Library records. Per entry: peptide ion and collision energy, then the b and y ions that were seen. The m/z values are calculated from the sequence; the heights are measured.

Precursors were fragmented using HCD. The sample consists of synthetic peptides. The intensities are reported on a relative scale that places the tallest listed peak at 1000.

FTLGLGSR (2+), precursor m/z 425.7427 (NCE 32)
{175.119, 60} y1
{249.123, 170} b2
{262.151, 10} y2
{301.685, 10} y6^2
{319.172, 160} y3
{432.257, 130} y4
{489.278, 840} y5
{602.362, 1000} y6
{703.410, 290} y7

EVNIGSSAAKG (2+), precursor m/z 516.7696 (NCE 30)
{204.134, 140} y2
{229.118, 150} b2
{275.171, 80} y3
{343.161, 200} b3
{346.208, 40} y4
{402.714, 20} y9^2
{433.241, 100} y5
{456.245, 20} b4
{520.273, 130} y6
{577.294, 1000} y7
{690.378, 210} y8
{804.421, 420} y9

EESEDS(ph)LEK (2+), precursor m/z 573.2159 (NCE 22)
{147.113, 390} y1
{259.092, 340} b2
{276.155, 260} y2
{400.657, 40} y6^2
{444.173, 910} y7^2
{556.238, 260} y4
{671.265, 780} y5
{800.307, 170} y6
{887.339, 1000} y7

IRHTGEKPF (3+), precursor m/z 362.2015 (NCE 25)
{166.086, 110} y1
{204.129, 500} b3^2
{254.653, 280} b4^2
{263.139, 1000} y2
{270.192, 380} b2
{283.164, 90} b5^2
{339.676, 380} y6^2
{347.685, 150} b6^2
{391.234, 180} y3
{407.251, 940} b3
{408.206, 110} y7^2
{411.733, 460} b7^2
{460.259, 230} b8^2
{486.257, 460} y8^2
{520.277, 190} y4
{577.298, 720} y5
{678.346, 190} y6
{694.363, 440} b6
{822.458, 110} b7

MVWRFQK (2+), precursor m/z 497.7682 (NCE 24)
{147.113, 190} y1
{231.116, 360} b2
{275.171, 30} y2
{382.714, 210} y5^2
{422.240, 40} y3
{424.715, 40} b6^2
{432.248, 230} y6^2
{573.297, 70} b4
{578.341, 90} y4
{720.365, 60} b5
{764.420, 1000} y5
{848.424, 270} b6
{863.489, 200} y6

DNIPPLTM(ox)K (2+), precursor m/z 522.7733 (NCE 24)
{230.077, 650} b2
{343.161, 150} b3
{351.696, 140} y6^2
{395.196, 30} y3
{408.238, 20} y7^2
{605.333, 80} y5
{702.385, 1000} y6
{815.470, 30} y7